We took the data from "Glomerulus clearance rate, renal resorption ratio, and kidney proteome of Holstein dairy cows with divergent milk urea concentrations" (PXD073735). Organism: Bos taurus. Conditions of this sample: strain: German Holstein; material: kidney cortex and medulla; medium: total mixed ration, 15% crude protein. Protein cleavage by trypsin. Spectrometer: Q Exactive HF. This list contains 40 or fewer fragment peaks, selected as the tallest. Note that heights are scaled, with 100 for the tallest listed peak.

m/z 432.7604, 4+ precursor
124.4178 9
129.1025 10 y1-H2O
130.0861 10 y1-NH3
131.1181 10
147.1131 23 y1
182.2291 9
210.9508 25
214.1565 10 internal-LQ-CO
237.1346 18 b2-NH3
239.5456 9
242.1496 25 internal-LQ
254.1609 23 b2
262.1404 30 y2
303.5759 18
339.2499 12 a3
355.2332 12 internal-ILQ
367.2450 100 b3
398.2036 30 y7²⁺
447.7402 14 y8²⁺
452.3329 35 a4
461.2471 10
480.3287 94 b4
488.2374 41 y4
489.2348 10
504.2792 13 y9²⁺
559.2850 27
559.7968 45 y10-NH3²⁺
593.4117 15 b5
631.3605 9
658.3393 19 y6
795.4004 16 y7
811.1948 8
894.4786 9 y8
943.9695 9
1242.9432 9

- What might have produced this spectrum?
  - RPLILQLVHVAPEDK (prob. 99%)

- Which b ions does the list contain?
  b2, b3, b4 and b5.

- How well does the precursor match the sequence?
  Error +1.8 ppm vs. calculated m/z 432.7596.